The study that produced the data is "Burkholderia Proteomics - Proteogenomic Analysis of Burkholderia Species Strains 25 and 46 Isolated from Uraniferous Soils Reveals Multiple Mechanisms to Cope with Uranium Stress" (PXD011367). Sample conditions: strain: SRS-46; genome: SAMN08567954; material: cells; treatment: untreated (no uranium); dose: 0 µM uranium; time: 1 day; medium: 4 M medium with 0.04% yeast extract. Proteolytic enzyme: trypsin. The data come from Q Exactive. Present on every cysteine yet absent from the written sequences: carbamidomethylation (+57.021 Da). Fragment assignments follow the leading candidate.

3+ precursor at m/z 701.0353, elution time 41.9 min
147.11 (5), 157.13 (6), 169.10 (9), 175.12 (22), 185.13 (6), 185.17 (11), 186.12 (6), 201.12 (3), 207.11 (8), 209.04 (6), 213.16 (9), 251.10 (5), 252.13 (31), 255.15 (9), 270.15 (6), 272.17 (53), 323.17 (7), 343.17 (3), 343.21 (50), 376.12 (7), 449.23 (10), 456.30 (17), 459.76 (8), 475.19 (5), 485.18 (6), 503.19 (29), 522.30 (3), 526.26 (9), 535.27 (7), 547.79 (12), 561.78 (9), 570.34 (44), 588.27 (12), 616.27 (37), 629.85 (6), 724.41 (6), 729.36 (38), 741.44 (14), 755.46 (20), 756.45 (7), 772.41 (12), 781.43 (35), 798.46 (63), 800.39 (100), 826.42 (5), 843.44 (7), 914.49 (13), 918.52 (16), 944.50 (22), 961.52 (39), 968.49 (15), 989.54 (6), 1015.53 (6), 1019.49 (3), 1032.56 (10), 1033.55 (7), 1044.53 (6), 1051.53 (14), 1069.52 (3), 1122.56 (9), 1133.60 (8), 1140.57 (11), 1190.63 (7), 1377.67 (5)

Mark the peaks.
157.13	internal LA-CO
169.10	internal AP
175.12	y1
185.13	internal LA
251.10	a2
252.13	internal PAT-H2O
255.15	y2-NH3
270.15	internal PAT
272.17	y2
343.21	y3
449.23	b8++
456.30	y4
475.19	a4
485.18	b4-H2O
503.19	b4
526.26	b10-H2O++
535.27	b10++
561.78	b11-H2O++
570.34	y5
588.27	a5
616.27	b5
724.41	y6-NH3
729.36	b6
741.44	y6
781.43	y7-NH3
798.46	y7
800.39	b7
944.50	y8-NH3
961.52	y8
968.49	b9
1015.53	y9-NH3
1032.56	y9
1051.53	b10-H2O
1069.52	b10
1122.56	b11-H2O
1133.60	y10
1140.57	b11

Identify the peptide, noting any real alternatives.
DYSHILAPATAYGK(carb)NIAPR
Conf.: very likely, 90%
Other possibilities: none found

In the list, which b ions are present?
b4, b5, b6, b7, b8, b9, b10 and b11.

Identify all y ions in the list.
y1, y2, y3, y4, y5, y6, y7, y8, y9 and y10.

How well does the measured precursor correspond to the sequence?
With a calculated m/z of 701.0324, the error comes to +4.2 ppm.

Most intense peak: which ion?
Ion b7 is the peak at m/z 800.39: the first 7 residues (DYSHILA), charge 1+.